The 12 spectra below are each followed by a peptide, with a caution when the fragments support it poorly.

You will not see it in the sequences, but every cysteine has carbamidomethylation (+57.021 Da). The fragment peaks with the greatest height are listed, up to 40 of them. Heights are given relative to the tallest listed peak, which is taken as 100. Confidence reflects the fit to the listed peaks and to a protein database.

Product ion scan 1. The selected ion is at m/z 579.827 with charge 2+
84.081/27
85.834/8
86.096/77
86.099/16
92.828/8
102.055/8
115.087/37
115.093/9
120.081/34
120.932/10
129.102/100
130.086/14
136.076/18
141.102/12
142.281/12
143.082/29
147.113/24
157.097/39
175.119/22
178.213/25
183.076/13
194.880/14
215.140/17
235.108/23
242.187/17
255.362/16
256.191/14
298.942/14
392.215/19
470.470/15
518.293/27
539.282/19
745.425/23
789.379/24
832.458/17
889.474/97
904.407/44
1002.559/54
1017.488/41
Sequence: [+42.0106]-LLGSNLTLER isolated at M+1
Confidence in the match: 90%
Formula: C50H88N14O17; Stretches of unproven order: N5-L6, T7-E9
Assignments: 86.096 [imm. L/I] | 102.055 [imm. E] | 175.119 [y1] | 518.293 [y4] | 745.425 [y6] | 832.458 [y7] | 889.474 [y8] | 1002.559 [y9]

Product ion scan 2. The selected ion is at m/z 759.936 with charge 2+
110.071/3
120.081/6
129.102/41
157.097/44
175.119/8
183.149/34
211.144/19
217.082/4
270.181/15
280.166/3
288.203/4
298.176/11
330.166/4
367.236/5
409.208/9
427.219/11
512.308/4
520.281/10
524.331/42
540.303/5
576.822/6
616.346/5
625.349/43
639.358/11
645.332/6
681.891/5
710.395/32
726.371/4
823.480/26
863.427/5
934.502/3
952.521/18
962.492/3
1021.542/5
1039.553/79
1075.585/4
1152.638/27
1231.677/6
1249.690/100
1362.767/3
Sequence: [+42.0106]-ILPLSEIADHVLR isolated at M+1
Confidence in the match: 99%
Formula: C69H116N18O20; Stretches of unproven order: H10-V11
Assignments: 110.071 [imm. H] | 175.119 [y1] | 183.149 [internal LP-CO] | 211.144 [internal LP] | 217.082 [internal SE] | 280.166 [internal PLS-H2O] | 288.203 [y2] | 298.176 [internal PLS] | 330.166 [internal LSE] | 427.219 [internal PLSE] | 520.281 [y9^2] | 524.331 [y4] | 540.303 [internal PLSEI] | 576.822 [y10^2] | 616.346 [y11-H2O^2] | 625.349 [y11^2] | 639.358 [y5] | 681.891 [y12^2] | 710.395 [y6] | 823.480 [y7] | 934.502 [y8-H2O] | 952.521 [y8] | 1021.542 [y9-H2O] | 1039.553 [y9] | 1152.638 [y10] | 1231.677 [y11-H2O] | 1249.690 [y11] | 1362.767 [y12]

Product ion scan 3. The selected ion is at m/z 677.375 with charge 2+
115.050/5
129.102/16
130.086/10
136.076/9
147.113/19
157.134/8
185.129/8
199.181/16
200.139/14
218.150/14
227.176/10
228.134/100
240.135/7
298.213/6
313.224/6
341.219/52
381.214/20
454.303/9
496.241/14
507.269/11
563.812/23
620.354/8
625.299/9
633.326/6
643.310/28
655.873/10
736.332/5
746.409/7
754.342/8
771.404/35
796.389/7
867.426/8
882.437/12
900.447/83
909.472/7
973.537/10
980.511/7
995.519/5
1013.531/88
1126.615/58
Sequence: [+42.0106]-AILIEKFDYAK isolated at M+1
Confidence in the match: 90%
Formula: C65H101N13O18; Stretches of unproven order: none
Assignments: 129.102 [y1-H2O] | 130.086 [y1-NH3] | 136.076 [imm. Y] | 147.113 [y1] | 199.181 [internal IL-CO] | 200.139 [y2-H2O] | 218.150 [y2] | 227.176 [internal IL] | 381.214 [y3] | 496.241 [y4] | 507.269 [y8^2] | 563.812 [y9^2] | 620.354 [y10^2] | 625.299 [y5-H2O] | 643.310 [y5] | 771.404 [y6] | 882.437 [y7-H2O] | 900.447 [y7] | 995.519 [y8-H2O] | 1013.531 [y8] | 1126.615 [y9]

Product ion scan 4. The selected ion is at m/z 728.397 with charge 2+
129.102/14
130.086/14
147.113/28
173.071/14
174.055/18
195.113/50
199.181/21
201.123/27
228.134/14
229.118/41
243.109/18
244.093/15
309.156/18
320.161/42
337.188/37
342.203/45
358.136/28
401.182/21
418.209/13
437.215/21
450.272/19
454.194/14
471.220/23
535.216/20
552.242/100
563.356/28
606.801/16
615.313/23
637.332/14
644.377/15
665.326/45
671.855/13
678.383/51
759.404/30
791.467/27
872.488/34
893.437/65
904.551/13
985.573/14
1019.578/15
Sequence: not identified

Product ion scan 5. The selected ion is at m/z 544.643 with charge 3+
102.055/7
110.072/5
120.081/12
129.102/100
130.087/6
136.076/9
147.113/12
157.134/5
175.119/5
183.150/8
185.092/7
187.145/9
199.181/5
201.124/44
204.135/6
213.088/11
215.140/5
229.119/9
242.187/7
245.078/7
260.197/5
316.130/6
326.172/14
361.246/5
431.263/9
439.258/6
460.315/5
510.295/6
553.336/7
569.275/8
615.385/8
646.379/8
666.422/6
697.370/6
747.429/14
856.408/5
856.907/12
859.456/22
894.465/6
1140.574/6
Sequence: KVPLDLAM[+15.9949]TGEVTLK isolated at M+1
Confidence in the match: 99%
Formula: C72H127N17O23S; Stretches of unproven order: K1-D5, G10-E11
Assignments: 102.055 [imm. E] | 129.102 [y1-H2O] | 130.087 [y1-NH3] | 147.113 [y1] | 242.187 [y2-H2O] | 260.197 [y2] | 361.246 [y3] | 460.315 [y4] | 553.336 [b5] | 646.379 [y6] | 666.422 [b6] | 747.429 [y7] | 894.465 [y8]

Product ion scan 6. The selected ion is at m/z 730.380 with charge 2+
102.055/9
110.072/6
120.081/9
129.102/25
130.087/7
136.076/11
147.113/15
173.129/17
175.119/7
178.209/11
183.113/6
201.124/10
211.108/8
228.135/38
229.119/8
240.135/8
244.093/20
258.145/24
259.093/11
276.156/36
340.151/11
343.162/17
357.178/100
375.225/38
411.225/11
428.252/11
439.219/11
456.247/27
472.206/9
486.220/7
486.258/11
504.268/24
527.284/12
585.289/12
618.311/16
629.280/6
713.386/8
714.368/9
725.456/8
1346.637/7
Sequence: no peptide assigned

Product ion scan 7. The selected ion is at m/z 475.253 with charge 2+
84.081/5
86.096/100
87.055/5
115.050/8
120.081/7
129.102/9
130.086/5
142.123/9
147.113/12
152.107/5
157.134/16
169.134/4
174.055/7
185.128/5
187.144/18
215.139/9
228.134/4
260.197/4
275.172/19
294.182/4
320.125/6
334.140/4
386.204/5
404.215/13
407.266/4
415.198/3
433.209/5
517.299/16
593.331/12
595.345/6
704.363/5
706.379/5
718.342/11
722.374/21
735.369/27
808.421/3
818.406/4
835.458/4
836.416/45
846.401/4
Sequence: [+42.0106]-FN[+0.9840]KLEQK
Confidence in the match: 99%
Formula: C43H68N10O14; Stretches of unproven order: F1-K3
Assignments: 84.081 [imm. K-NH3] | 86.096 [imm. L/I] | 120.081 [imm. F] | 129.102 [y1-H2O] | 130.086 [y1-NH3] | 147.113 [y1] | 275.172 [y2] | 386.204 [y3-H2O] | 404.215 [y3] | 415.198 [b3-H2O] | 433.209 [b3] | 517.299 [y4]

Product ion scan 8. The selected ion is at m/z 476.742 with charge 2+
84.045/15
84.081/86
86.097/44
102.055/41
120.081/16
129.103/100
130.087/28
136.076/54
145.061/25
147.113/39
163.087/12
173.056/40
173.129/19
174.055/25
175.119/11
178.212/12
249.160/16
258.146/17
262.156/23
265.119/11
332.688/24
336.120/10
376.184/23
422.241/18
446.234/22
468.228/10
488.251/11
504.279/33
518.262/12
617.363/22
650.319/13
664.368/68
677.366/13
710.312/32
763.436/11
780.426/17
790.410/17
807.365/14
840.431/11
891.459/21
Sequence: [+42.0106]-EYIKNDK isolated at M+1
Confidence in the match: 90%
Formula: C42H66N10O15; Stretches of unproven order: N5-D6
Assignments: 84.045 [imm. E-H2O] | 84.081 [imm. K-NH3] | 86.097 [imm. L/I] | 102.055 [imm. E] | 129.103 [y1-H2O] | 130.087 [y1-NH3] | 136.076 [imm. Y] | 147.113 [y1] | 376.184 [y3] | 504.279 [y4] | 617.363 [y5] | 780.426 [y6]

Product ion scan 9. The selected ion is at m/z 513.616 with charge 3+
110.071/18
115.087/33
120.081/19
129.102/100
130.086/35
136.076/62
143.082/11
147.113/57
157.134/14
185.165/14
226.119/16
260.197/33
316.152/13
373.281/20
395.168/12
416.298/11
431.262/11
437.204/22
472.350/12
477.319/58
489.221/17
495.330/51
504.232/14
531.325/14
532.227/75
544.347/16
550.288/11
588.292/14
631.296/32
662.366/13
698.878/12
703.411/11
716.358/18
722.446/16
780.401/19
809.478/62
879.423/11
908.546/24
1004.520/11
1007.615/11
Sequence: [+42.0106]-VDHHVVSSYVILK isolated at M+1
Confidence in the match: 99%
Formula: C71H112N18O20; Stretches of unproven order: D2-H4, S8-Y9
Assignments: 110.071 [imm. H] | 129.102 [y1-H2O] | 130.086 [y1-NH3] | 136.076 [imm. Y] | 147.113 [y1] | 260.197 [y2] | 373.281 [y3] | 437.204 [internal VSSY] | 472.350 [y4] | 489.221 [internal DHHV] | 698.878 [y12^2] | 722.446 [y6] | 809.478 [y7] | 908.546 [y8] | 1007.615 [y9]

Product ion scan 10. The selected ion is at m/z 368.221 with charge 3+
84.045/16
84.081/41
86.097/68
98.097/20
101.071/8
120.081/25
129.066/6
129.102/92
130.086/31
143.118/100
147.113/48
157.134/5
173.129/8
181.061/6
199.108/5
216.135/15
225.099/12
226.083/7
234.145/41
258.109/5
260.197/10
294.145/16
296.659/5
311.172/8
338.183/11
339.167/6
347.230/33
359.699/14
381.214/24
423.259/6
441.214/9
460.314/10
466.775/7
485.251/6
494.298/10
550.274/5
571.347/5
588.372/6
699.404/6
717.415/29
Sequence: unassigned

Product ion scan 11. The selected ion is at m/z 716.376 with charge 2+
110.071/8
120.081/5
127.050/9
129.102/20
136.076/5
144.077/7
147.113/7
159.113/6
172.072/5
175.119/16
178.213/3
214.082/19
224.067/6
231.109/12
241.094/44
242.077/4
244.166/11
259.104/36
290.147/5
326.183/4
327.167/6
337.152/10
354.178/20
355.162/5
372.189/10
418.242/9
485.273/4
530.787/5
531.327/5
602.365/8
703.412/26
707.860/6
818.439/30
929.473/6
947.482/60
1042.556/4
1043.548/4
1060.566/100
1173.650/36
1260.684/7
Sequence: unidentified

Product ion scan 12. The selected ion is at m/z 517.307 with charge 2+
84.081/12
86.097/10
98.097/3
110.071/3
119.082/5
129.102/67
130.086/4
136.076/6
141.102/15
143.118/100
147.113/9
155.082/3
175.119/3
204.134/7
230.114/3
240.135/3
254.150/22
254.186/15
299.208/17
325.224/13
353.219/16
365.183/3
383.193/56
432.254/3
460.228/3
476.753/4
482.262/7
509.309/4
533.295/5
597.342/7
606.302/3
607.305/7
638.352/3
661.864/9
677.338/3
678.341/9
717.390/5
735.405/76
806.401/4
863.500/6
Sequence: none found

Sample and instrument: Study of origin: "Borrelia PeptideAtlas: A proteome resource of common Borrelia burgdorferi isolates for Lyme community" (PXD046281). This one is from Borreliella burgdorferi.